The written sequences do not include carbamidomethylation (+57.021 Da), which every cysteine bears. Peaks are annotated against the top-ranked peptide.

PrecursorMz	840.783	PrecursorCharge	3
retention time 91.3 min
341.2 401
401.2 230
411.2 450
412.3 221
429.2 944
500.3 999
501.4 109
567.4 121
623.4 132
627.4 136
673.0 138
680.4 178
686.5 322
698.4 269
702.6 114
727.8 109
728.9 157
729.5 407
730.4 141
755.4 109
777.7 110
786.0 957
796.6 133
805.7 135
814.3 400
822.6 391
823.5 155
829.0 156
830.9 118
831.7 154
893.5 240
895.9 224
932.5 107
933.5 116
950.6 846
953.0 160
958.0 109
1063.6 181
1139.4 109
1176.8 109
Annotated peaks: 730.4 = y6; 893.5 = y7 +Y; 950.6 = y8 +G; 1063.6 = y9 +L; 755.4 = y13^2+; 623.4 = b11^2+; 673.0 = b12^2+ +V; 786.0 = b14^2+ +LL; 814.3 = b15^2+ +G; 953.0 = b17^2+ +YN; 932.5 = y8-18; 933.5 = y8-17; 805.7 = b15-18^2+; 729.5 = b6 or b13^2+
ID: VK[+8.0142]EIK[+8.0142]DNPAAYVLLGYNDTTNR[+10.0083] (confidence 90%)
Theoretical neutral mass: 2519.3230 Da; Species: Staphylococcus aureus

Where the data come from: Derived from Staphylococcus aureus subsp. aureus str. Newman. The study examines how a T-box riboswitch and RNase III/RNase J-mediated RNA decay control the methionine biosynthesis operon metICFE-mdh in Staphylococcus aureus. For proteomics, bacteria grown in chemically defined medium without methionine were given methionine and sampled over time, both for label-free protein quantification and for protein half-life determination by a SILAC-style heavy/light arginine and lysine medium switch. Cleavage enzyme: trypsin. For these spectra the fragmentation method was CID. Low-resolution MS/MS; allow 0.5 m/z on fragment masses.